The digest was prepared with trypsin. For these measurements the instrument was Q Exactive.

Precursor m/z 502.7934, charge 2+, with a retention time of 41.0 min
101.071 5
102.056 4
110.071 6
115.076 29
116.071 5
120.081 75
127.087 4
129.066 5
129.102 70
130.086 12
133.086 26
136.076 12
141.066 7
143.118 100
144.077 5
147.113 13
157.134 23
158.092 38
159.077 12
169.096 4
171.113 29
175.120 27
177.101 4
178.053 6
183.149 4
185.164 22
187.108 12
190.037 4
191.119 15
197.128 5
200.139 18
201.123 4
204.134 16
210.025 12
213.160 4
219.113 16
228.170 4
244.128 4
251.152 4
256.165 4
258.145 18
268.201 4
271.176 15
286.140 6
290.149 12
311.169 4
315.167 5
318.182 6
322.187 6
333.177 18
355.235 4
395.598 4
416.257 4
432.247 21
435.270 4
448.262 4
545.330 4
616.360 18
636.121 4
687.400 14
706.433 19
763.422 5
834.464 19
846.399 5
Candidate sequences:
1) AVFAAIVE[Carbamidomethyl]K 75%
Observed mass: 1003.572 Da
Peak assignments: 143.118 -> a2; 120.081 -> Imm-F; 129.102 -> y1-H2O; 171.113 -> b2; 432.247 -> y3; 834.464 -> y7; 616.360 -> y5; 333.177 -> y2; 687.400 -> y6; 147.113 -> y1; 290.149 -> internal FAA; 130.086 -> y1-NH3; 318.182 -> b3; 315.167 -> y2-H2O; 545.330 -> y4; 256.165 -> internal AAI; 355.235 -> internal AAIV